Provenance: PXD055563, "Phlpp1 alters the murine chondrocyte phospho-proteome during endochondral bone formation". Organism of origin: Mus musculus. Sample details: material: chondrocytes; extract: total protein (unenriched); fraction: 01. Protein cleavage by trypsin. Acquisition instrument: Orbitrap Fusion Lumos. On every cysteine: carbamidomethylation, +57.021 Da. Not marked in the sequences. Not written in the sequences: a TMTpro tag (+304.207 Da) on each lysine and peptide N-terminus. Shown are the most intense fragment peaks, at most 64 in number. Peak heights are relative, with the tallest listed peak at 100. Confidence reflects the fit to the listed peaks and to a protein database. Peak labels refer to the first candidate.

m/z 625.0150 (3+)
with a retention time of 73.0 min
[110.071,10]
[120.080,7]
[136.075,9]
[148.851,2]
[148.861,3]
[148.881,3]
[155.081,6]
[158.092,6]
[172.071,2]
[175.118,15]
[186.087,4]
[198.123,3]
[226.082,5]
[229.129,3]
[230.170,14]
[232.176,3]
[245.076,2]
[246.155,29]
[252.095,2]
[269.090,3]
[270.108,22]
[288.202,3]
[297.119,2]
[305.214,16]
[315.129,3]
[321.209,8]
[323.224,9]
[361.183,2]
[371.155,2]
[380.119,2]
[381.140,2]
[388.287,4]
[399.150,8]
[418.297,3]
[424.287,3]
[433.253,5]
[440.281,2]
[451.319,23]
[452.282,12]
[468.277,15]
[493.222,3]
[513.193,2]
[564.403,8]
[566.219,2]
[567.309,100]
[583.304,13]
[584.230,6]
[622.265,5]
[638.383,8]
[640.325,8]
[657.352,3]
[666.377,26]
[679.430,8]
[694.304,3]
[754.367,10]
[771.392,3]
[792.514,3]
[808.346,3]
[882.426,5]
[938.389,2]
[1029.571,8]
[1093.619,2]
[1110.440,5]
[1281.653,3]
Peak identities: [(451.319, "y1"), (564.403, "y2"), (679.430, "y3"), (792.514, "y4"), (468.277, "b1"), (583.304, "b2"), (640.325, "b3"), (754.367, "b4"), (882.426, "b5"), (440.281, "a1"), (136.075, "imm Y"), (305.214, "intact tag")]
First choice: YDGNQQALDLK, 99%
PTMs: only the fixed ones
Elemental formula: C70[13C]14H135N17[15N]4O26
Calculated mass: 1872.0238 Da
Error: -0.3 ppm
Matched intensity: 23%
Cleavages seen: 9 of 10
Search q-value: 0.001
From protein: Nuclear RNA export factor 1 (Nxf1, Q99JX7)
Organism: Mus musculus
Measured neutral mass: 1872.023 Da